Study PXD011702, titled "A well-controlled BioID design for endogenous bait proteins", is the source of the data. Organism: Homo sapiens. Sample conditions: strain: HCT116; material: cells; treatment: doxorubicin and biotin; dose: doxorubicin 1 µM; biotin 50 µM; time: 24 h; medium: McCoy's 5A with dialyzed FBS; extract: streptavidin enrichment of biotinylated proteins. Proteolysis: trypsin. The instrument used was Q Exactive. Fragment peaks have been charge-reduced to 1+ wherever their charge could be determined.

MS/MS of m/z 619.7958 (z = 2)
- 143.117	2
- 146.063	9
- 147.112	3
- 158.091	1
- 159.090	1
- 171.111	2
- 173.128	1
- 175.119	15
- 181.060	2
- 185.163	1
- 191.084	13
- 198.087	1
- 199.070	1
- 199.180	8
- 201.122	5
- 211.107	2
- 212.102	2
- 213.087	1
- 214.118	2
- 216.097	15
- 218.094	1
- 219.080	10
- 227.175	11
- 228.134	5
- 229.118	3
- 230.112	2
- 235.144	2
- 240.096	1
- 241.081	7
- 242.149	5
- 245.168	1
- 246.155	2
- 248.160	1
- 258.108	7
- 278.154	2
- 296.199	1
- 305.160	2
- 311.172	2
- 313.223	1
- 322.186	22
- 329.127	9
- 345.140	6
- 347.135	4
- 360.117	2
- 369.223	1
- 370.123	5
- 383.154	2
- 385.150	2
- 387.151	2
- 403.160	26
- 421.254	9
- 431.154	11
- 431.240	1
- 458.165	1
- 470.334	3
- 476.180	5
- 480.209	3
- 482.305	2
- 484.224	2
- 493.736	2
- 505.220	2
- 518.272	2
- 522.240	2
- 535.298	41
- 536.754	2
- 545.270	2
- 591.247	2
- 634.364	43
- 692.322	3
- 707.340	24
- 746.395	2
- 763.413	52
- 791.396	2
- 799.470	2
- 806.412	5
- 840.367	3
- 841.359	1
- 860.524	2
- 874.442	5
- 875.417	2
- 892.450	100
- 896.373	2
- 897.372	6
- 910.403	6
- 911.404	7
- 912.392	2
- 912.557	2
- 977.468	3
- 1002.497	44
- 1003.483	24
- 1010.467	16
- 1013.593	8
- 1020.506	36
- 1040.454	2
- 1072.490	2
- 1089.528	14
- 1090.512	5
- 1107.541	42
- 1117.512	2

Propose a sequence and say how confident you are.
MSQEEVNVFR
ID confidence: almost certain, 99%
Other possibilities: n/a

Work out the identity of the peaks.
y1 (175.119), y2 (322.186), y3 (421.254), y4 (535.298), y5 (634.364), y6 (763.413), y7 (892.450), y8 (1020.506), y9 (1107.541), b2 (219.080), b3 (347.135), b4 (476.180), y1-NH3 (158.091), y2-NH3 (305.160), y4-NH3 (518.272), y7-H2O (874.442), y7-NH3 (875.417), y8-H2O (1002.497), y8-NH3 (1003.483), y9-H2O (1089.528), y9-NH3 (1090.512), y9-H2O^2 (545.270), b3-H2O (329.127), b4-H2O (458.165), a2 (191.084), int SQ-H2O (198.087), int EV-CO (201.122), int EV-H2O (211.107), int VN (214.118), int SQ (216.097), int EV (229.118), int QE-CO (230.112), int QE-H2O (240.096), int QE (258.108), int SQE (345.140), int QEE (387.151)

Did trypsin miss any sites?
The peptide contains none.

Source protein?
Probable ATP-dependent RNA helicase DDX46 (DDX46, Q7L014), residues 345 to 354.